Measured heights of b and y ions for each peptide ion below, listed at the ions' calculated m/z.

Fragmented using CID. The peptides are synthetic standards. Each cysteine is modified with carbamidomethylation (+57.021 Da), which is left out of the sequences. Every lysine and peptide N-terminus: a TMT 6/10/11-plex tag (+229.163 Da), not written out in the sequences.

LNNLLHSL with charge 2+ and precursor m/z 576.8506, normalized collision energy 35
219.134 20 y2
343.254 20 b1
356.193 200 y3
457.297 20 b2
467.787 559 b6++
511.303 490 b7++
571.340 40 b3
684.424 220 b4
797.508 999 b5
934.567 40 b6

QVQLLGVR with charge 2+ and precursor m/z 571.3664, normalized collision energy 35
175.119 210 y1
274.187 30 y2
331.209 100 y3
358.229 420 b1
444.293 130 y4
457.297 999 b2
585.356 300 b3
685.436 240 y6
698.440 460 b4
784.504 500 y7
811.524 420 b5
868.545 579 b6
967.614 450 b7

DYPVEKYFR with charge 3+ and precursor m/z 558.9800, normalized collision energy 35
175.119 60 y1
322.187 20 y2
345.197 250 b1
421.758 370 y4++
485.251 30 y3
486.279 30 y5++
508.260 260 b2
535.813 20 y6++
584.340 210 y7++
595.845 260 b6++
605.313 10 b3
665.871 999 y8++
677.376 280 b7++
704.382 60 b4
750.911 470 b8++
833.424 120 b5
842.509 10 y4
971.551 10 y5
1167.672 10 y7

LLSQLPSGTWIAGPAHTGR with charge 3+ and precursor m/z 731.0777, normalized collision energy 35
232.140 11 y2
235.627 11 y4++
319.672 63 y6++
333.188 53 y3
343.254 116 b1
348.183 84 y7++
383.701 105 y8++
440.243 84 y9++
456.338 74 b2
470.247 95 y4
533.283 84 y10++
541.284 126 y5
543.370 116 b3
583.807 63 y11++
612.318 74 y12++
638.337 463 y6
655.834 116 y13++
671.429 421 b4
695.358 988 y7
704.360 442 y14++
760.902 42 y15++
766.395 936 y8
784.513 999 b5
824.931 21 y16++
868.447 42 y17++
879.480 400 y9
881.566 126 b6
924.989 21 y18++
930.022 95 b16++
968.598 84 b7
980.546 74 b17++
1009.057 32 b18++
1025.619 84 b8
1065.559 116 y10
1126.667 252 b9
1166.607 21 y11
1223.628 21 y12
1310.660 63 y13
1312.746 95 b10
1407.713 42 y14
1425.830 32 b11
1496.867 21 b12
1553.889 21 b13

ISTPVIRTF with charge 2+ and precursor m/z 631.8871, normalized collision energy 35
267.134 86 y2
268.663 12 y4++
343.254 358 b1
417.248 12 y7++
423.235 62 y3
430.286 284 b2
498.824 962 b7++
531.334 444 b3
536.319 123 y4
549.348 888 b8++
635.388 12 y5
727.455 641 b5
732.440 518 y6
833.488 185 y7
840.539 345 b6
920.520 999 y8
1097.688 25 b8

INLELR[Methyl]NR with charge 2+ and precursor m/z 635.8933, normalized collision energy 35
286.685 40 y4++
289.162 60 y2
343.254 200 b1
351.206 10 y5++
457.297 170 b2
459.279 20 y3
464.770 40 y7++
491.816 150 b6++
548.837 260 b7++
570.381 130 b3
572.363 509 y4
699.424 999 b4
701.405 150 y5
812.508 130 b5
814.489 100 y6
928.532 130 y7
982.625 80 b6
1096.668 220 b7

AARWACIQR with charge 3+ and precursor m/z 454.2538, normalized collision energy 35
175.119 170 y1
264.676 250 b3++
288.650 20 y4++
301.207 40 b1
303.178 90 y2
357.716 40 b4++
372.244 80 b2
393.235 60 b5++
416.262 160 y3
417.208 50 y6++
473.250 360 b6++
495.259 10 y7++
528.346 30 b3
529.792 270 b7++
530.777 180 y8++
576.292 320 y4
593.821 999 b8++
647.329 160 y5
833.409 120 y6
945.493 10 b6
1058.577 20 b7

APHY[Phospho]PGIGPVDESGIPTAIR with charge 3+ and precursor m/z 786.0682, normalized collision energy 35
268.163 40 b3++
301.207 70 b1
359.240 30 y3
389.678 190 b4++
398.260 50 b2
438.204 30 b5++
460.288 20 y4
466.715 210 b6++
472.264 10 y9++
523.257 480 b7++
529.777 20 y10++
535.319 280 b3
551.768 569 b8++
557.341 999 y5
579.312 20 y11++
600.294 60 b9++
627.838 130 y12++
649.828 480 b10++
656.349 150 y13++
670.425 140 y6
707.342 639 b11++
712.891 40 y14++
727.446 300 y7
741.402 80 y15++
771.863 380 b12++
778.349 240 b4
789.928 10 y16++
814.478 290 y8
815.379 230 b13++
843.890 120 b14++
875.401 20 b5
900.432 629 b15++
911.443 90 y17++
932.423 40 b6
943.521 390 y9
948.958 10 b16++
979.972 10 y18++
999.482 30 b17++
1028.499 60 y19++
1035.001 30 b18++
1045.507 320 b7
1058.548 450 y10
1091.543 70 b19++
1102.528 180 b8
1157.616 50 y11
1254.669 350 y12
1298.650 10 b10
1311.690 360 y13
1413.677 40 b11
1424.774 10 y14
1578.849 30 y16